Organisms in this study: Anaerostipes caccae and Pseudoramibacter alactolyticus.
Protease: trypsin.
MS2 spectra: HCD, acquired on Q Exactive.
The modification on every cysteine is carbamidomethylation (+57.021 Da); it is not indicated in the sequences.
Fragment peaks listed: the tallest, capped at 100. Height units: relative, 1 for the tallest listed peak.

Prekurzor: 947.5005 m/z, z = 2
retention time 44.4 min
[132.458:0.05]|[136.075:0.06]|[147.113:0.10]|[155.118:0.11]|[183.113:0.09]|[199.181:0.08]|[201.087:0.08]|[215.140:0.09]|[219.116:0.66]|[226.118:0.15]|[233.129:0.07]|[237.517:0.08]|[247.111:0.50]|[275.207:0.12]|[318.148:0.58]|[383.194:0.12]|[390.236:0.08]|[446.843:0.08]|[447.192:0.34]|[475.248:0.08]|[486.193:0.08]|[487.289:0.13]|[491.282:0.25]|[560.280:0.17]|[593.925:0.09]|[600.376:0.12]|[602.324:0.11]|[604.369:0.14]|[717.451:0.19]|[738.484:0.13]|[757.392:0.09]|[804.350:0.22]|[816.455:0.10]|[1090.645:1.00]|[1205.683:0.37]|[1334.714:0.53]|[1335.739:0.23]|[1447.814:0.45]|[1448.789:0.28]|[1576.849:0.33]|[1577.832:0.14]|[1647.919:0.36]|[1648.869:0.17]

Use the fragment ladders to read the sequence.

The precursor ion (m/z 947.5005, charge 2+) has a neutral mass of 1892.986 Da.

Take water plus a proton (19.018) as the start and read the y series from the C-terminus:
y1 147.113: +128.095 = K
y2 275.207: +128.094 = K
y3 390.236: +115.029 = D
y4 491.282: +101.046 = T
y5 604.369: +113.087 = L/I
y6 717.451: +113.082 = L/I
y? 1090.645: +373.194 = an unassigned stretch
y? 1205.683: +115.038 = D
y? 1334.714: +129.031 = E
y? 1447.814: +113.100 = L/I
y? 1576.849: +129.035 = E
Spacing between the final y ion and MH+: 317.14 = an unassigned stretch

b-ion ladder, read starting at the N-terminus, from a single proton (1.007):
b2 247.111: +246.104 = tentatively M(+15.99) + V, order unknown
b3 318.148: +71.037 = A
b4 447.192: +129.044 = E
b5 560.280: +113.088 = L/I
b7 804.350: +244.070 = tentatively D + E, or M(+15.99) + P, order unknown

So far the sequence reads [246.104]AELED[373.194]LLTDKK, with masses in place of the unread parts. L is written for L/I.

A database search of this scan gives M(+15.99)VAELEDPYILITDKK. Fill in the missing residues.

Gap 246.104 -> M(+15.99)V (246.104)
Gap 373.194 -> PYI (373.200)
Total: 1892.981 Da calculated, 1892.986 Da from the precursor.

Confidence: almost certain
Assigned peaks: [(1090.645, "y9"), (219.116, "a2"), (318.148, "b3"), (1334.714, "y11"), (247.111, "b2"), (1447.814, "y12"), (1205.683, "y10"), (447.192, "b4"), (1576.849, "y13"), (491.282, "y4"), (804.350, "b7"), (717.451, "y6"), (560.280, "b5"), (604.369, "y5"), (487.289, "int PYIL"), (600.376, "int PYILI"), (383.194, "b4-64"), (275.207, "y2"), (147.113, "y1"), (183.113, "b2-64"), (215.140, "int IT"), (201.087, "int AE"), (390.236, "y3"), (136.075, "imm(Y)")]